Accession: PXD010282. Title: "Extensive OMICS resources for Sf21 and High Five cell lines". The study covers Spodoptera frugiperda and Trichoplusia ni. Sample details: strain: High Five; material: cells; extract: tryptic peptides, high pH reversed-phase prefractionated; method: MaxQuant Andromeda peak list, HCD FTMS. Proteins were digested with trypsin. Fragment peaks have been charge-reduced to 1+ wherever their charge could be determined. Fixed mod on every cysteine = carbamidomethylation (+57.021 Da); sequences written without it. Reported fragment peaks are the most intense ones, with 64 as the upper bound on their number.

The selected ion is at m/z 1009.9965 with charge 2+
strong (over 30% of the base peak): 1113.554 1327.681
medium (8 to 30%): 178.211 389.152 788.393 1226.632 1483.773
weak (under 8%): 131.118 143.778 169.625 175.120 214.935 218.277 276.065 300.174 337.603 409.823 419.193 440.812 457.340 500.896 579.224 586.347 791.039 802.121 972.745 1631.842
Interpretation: LCDFGVTLPLDENGVVDR - 90%
Chemical formula: C87H139N23O30S
Mass error: +0.3 ppm
Cleavages seen: 7 of 17
Taxon: Trichoplusia ni
Observed mass: 2017.978 Da
Stretches of unproven order: L1-D3, G5-V6, P9-D11, E12-D17
Annotation:
| m/z | ion |
|---|---|
| 175.120 | y1 |
| 788.393 | y7 |
| 1113.554 | y10 |
| 1226.632 | y11 |
| 1327.681 | y12 |
| 1483.773 | y14 |
| 389.152 | b3 |
| 276.065 | internal CD |
| 419.193 | internal DFGV |